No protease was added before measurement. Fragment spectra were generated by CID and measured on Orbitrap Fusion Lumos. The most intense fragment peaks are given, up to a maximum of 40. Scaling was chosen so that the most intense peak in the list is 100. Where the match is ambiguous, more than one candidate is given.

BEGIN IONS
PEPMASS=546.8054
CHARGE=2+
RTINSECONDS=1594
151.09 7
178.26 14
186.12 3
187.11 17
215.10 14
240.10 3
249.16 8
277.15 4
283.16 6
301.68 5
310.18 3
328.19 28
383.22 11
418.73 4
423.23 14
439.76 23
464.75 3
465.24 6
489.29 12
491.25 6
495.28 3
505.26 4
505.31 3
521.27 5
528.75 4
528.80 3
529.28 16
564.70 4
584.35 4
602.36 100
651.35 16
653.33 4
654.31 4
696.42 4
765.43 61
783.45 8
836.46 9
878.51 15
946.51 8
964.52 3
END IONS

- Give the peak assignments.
  187.11,a2
215.10,b2
249.16,IY-CO internal
277.15,IY internal
301.68,y5^2+
310.18,b3-H2O
328.19,b3
383.22,y6^2+
439.76,y7^2+
464.75,b8-H2O^2+
465.24,b8-NH3^2+
489.29,y8^2+
491.25,b4
505.31,y4
584.35,y5-H2O
602.36,y5
765.43,y6
878.51,y7

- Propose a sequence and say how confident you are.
  DVIYPTRTK
Confidence: very high

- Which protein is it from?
  RNA-binding protein 43 (RBM43, Q6ZSC3), residues 52 to 60.

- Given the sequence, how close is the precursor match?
  The computed m/z is 546.8060; the error is therefore -1.2 ppm.

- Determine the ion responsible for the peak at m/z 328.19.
  Ion b3 is the peak at m/z 328.19: the first 3 residues (DVI), charge 1+.